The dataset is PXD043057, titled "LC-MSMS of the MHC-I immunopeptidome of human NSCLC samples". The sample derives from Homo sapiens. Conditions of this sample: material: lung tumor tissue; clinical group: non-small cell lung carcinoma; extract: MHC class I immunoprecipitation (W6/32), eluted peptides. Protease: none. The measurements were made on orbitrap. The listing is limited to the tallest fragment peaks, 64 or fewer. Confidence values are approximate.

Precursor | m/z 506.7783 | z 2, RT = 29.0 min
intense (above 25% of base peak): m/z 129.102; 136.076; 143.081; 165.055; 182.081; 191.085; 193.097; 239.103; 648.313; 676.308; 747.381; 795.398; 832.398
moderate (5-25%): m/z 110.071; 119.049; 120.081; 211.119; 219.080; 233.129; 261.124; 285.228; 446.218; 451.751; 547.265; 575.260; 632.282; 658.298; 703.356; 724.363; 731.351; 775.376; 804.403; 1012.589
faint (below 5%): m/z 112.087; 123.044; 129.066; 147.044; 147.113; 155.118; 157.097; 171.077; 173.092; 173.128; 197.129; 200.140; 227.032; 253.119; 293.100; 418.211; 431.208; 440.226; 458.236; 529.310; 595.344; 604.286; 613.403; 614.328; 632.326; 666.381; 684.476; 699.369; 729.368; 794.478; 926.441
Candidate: SMKAKITAY (prob. 0.98)
Modified residues: none
Precursor mass error: -0.3 ppm
Source protein: DNA-directed RNA polymerase I subunit RPA49 (POLR1E, Q9GZS1)
Protein's organism: Homo sapiens
Peaks accounted for: 136.076 -> Imm-Y, 182.081 -> y1, 191.085 -> a2, 219.080 -> b2, 253.119 -> y2, 418.211 -> b4, 595.344 -> y5, 666.381 -> y6, 794.478 -> y7
Probably co-isolated: SMARETVGY/2 at m/z 507.24, with 239.103 -> y2, 446.218 -> b4, 575.260 -> b5, 676.308 -> b6, 724.363 -> y6, 775.376 -> b7, 795.398 -> y7, 832.398 -> b8, 926.441 -> y8